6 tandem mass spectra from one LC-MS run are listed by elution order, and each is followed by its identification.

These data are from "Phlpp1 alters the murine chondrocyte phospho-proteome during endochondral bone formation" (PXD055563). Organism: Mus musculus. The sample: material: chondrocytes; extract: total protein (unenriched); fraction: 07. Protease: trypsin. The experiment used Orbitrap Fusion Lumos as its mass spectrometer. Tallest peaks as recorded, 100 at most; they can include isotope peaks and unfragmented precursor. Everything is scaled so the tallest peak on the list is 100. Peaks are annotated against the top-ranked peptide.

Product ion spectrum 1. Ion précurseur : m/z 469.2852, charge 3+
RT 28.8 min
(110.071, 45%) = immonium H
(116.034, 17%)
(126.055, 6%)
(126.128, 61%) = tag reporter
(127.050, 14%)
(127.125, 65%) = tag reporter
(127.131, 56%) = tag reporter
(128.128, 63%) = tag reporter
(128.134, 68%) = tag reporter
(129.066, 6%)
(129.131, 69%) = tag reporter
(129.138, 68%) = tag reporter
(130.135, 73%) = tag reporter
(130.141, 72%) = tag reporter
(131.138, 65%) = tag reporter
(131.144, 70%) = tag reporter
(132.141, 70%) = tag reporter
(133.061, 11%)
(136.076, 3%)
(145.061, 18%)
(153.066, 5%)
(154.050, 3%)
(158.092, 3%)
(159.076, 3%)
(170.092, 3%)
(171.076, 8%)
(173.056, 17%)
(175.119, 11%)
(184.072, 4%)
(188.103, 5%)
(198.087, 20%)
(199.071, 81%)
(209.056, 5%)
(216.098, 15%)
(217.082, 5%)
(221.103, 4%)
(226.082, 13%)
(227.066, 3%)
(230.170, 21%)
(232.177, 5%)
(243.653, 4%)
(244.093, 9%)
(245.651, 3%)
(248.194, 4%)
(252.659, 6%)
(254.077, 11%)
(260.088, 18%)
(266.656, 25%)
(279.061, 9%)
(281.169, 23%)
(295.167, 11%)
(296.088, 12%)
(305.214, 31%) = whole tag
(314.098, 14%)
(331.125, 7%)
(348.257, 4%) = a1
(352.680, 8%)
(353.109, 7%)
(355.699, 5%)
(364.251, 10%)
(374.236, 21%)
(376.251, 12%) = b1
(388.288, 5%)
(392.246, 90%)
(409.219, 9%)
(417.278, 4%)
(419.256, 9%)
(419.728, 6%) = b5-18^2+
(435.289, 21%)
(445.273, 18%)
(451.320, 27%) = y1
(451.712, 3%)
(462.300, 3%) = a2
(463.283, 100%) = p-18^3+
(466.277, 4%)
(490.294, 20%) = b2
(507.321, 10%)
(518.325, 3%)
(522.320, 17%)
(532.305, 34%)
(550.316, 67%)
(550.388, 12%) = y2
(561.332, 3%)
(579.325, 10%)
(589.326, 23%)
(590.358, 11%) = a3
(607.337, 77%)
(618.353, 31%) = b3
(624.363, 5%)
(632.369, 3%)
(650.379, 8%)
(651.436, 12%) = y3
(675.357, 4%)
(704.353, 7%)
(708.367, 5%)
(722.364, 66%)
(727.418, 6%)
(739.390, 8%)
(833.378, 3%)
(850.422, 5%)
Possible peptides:
- [TMTpro]-ANQHTVK[TMTpro] (95%)
Precursor error: +0.2 ppm | Intensity explained: 52% | Organism: Mus musculus | Neutral mass: 1404.834 Da | Order not shown by the fragments: none

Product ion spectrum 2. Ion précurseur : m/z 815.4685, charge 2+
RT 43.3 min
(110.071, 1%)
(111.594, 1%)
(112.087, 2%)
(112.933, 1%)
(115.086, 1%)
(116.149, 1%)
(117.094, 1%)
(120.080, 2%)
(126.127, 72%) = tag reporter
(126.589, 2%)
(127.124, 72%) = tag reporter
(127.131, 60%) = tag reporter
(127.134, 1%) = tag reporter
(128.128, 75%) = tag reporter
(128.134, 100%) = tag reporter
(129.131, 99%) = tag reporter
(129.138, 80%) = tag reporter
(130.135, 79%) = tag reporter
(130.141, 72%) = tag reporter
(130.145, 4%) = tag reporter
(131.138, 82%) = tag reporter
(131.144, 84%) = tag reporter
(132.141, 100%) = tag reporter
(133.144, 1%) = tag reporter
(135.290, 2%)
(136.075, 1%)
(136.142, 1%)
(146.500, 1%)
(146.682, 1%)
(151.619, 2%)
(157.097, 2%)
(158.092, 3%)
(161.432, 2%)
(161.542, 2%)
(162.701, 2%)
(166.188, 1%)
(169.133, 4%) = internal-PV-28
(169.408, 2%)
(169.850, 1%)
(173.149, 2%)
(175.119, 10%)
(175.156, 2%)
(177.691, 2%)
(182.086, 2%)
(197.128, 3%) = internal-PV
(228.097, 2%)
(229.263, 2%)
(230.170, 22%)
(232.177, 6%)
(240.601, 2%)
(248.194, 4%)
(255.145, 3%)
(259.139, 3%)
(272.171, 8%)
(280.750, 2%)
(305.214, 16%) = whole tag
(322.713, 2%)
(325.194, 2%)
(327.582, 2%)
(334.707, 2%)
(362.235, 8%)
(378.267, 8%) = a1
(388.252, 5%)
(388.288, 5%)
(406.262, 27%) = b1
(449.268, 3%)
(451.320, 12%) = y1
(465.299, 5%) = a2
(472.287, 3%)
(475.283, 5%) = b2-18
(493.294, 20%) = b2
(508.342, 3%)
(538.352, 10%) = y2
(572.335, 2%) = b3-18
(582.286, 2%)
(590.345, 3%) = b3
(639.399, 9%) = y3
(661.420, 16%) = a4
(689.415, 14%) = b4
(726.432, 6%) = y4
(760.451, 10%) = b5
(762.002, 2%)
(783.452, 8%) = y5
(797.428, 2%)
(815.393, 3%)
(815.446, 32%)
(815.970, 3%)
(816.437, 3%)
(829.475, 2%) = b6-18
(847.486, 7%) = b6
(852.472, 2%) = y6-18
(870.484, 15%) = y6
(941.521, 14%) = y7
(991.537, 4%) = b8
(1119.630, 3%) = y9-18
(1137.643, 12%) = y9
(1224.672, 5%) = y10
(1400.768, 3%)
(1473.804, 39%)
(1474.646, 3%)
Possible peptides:
- [TMTpro]-TSPVASGSTSK[TMTpro] (99%)
Precursor error: -0.4 ppm | Intensity explained: 84% | Organism: Mus musculus | Neutral mass: 1628.922 Da | Order not shown by the fragments: none

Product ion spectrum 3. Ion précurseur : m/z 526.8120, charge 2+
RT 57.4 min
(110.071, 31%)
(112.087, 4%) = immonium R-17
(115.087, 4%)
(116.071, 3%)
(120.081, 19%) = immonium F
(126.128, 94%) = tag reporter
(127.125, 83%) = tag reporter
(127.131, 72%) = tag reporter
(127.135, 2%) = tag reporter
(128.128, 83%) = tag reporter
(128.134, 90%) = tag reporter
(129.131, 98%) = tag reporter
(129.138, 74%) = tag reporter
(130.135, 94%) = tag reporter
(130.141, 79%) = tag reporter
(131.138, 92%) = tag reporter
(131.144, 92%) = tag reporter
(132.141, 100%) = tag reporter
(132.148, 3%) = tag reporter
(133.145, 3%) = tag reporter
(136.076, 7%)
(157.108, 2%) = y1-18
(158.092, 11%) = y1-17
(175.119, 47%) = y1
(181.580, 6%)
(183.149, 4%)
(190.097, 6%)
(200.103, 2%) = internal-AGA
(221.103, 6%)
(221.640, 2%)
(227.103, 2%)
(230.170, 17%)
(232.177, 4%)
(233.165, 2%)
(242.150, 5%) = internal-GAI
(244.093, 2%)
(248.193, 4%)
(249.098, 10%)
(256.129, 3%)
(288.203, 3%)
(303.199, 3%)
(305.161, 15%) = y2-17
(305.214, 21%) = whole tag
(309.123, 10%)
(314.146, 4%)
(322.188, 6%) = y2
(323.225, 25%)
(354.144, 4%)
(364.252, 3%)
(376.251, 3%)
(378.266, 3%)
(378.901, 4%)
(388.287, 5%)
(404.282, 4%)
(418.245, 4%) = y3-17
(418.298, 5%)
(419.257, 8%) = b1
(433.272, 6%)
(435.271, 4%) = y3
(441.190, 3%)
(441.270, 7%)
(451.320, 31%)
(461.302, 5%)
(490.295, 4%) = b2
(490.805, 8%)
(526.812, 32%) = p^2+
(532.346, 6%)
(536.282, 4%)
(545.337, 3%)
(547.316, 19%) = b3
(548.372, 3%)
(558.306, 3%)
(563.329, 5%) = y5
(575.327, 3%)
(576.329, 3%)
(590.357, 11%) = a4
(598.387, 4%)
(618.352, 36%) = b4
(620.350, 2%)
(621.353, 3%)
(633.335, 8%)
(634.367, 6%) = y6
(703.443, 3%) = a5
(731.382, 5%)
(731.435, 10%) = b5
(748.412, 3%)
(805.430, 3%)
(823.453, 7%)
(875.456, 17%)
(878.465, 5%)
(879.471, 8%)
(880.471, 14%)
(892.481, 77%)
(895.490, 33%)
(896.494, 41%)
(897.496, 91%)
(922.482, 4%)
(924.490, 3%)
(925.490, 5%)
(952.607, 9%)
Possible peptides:
- [TMTpro]-NAGAIFR (98%)
Precursor error: -0.4 ppm | Intensity explained: 68% | Organism: Mus musculus | Neutral mass: 1051.609 Da | Order not shown by the fragments: none

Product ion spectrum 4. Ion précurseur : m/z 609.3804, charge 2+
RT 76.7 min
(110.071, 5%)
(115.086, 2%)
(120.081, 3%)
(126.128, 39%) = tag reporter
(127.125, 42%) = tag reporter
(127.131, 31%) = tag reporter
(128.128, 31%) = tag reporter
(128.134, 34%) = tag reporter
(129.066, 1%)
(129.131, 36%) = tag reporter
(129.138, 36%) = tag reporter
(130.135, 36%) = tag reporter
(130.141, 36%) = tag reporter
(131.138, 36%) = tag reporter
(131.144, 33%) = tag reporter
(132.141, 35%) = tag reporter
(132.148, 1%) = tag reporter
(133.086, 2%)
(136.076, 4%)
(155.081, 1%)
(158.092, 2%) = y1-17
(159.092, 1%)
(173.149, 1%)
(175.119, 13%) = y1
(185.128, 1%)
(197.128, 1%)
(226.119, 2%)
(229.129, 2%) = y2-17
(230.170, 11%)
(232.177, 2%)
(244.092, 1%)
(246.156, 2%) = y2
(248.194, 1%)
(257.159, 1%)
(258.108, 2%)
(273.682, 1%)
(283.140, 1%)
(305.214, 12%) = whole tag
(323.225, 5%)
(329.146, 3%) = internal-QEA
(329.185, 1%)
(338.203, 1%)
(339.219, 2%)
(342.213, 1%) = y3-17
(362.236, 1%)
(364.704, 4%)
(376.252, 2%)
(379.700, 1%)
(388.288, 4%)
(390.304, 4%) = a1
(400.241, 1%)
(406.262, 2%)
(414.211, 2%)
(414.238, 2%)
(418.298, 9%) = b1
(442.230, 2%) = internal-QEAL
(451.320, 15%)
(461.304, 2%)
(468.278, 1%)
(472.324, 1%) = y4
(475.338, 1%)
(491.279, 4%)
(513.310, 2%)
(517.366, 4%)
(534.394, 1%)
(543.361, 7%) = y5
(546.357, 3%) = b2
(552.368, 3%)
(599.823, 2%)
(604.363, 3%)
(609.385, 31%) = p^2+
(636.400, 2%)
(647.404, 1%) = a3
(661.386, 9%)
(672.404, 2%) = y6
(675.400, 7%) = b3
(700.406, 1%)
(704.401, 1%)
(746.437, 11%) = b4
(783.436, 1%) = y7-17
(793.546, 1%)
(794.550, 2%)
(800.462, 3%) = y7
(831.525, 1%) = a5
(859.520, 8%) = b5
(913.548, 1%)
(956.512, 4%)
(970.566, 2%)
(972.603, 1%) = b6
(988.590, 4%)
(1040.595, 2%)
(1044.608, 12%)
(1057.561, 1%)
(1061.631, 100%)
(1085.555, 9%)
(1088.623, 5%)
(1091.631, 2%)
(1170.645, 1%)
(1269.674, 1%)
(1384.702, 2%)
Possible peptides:
- [TMTpro]-LQEALIAR (99%)
Precursor error: -0.1 ppm | Intensity explained: 67% | Organism: Mus musculus | Neutral mass: 1216.746 Da | Order not shown by the fragments: none

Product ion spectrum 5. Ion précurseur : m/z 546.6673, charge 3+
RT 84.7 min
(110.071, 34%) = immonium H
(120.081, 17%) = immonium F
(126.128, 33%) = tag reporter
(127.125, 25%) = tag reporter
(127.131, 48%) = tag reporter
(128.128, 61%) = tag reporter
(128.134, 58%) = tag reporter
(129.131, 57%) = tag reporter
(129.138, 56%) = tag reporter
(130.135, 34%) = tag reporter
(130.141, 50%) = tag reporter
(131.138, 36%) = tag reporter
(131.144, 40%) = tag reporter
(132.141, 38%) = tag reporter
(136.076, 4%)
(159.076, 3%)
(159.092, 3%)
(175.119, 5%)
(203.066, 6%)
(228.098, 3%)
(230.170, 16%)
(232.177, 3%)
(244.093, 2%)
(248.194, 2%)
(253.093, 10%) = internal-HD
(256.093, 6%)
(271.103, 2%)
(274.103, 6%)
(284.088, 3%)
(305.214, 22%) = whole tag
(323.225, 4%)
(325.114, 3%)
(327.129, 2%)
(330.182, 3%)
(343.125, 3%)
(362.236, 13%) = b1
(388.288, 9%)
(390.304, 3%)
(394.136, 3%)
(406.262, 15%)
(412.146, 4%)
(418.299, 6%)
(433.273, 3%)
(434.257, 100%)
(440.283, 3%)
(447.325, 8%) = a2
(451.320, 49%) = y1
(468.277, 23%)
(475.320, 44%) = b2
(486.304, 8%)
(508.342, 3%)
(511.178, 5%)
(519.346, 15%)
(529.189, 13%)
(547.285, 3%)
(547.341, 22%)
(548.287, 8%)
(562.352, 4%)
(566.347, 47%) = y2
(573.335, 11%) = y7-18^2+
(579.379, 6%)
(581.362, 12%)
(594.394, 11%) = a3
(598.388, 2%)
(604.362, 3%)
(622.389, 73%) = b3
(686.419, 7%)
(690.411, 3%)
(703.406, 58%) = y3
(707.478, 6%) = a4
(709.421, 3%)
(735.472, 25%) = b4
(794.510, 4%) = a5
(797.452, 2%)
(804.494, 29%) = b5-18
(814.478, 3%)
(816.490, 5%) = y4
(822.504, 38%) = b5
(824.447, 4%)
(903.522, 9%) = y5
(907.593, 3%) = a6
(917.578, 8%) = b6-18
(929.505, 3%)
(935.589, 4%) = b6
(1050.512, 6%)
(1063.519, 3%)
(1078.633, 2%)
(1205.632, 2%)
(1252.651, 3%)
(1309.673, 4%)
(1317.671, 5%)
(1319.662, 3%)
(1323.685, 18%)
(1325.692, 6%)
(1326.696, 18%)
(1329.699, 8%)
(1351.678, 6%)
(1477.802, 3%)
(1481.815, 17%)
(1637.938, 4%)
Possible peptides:
- [TMTpro]-GLFISIHDK[TMTpro] (99%)
Precursor error: +0.2 ppm | Intensity explained: 69% | Organism: Mus musculus | Neutral mass: 1636.980 Da | Order not shown by the fragments: none

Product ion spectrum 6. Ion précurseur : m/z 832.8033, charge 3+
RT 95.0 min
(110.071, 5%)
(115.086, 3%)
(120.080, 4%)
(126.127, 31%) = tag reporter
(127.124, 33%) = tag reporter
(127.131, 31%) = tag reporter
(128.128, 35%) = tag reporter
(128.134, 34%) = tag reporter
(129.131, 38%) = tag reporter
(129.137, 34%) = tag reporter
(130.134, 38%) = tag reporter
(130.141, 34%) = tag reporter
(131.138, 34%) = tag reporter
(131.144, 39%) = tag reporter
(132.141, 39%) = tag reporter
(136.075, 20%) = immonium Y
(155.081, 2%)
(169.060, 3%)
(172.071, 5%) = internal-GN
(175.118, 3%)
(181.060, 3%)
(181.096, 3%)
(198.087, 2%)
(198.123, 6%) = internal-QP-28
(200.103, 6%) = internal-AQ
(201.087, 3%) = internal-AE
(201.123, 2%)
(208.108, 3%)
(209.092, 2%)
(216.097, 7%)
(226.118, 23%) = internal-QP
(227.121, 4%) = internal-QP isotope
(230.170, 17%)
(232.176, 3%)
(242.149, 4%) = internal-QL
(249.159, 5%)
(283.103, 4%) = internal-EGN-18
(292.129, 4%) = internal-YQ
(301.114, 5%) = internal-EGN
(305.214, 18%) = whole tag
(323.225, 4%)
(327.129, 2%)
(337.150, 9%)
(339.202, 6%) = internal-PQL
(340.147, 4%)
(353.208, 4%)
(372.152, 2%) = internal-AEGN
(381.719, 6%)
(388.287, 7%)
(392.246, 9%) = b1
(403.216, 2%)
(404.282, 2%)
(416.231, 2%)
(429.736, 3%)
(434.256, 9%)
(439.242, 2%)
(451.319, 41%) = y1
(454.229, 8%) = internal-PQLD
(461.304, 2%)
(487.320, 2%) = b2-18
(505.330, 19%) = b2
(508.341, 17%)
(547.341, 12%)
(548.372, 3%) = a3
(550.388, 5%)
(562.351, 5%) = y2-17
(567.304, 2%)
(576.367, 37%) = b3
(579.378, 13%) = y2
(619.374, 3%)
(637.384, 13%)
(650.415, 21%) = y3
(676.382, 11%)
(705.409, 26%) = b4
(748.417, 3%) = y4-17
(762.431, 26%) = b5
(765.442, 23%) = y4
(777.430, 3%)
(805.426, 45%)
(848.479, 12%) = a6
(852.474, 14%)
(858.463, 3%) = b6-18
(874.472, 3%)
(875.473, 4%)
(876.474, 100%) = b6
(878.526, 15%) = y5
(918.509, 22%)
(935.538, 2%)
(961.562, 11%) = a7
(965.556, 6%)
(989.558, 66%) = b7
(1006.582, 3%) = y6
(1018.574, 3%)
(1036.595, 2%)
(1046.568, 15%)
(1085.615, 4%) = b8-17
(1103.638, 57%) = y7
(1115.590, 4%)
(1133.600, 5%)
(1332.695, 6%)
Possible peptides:
- [TMTpro]-SLAEGNLLYQPQLDAQK[TMTpro] (99%)
Precursor error: -0.0 ppm | Intensity explained: 76% | Organism: Mus musculus | Neutral mass: 2495.388 Da | Order not shown by the fragments: L8-Q10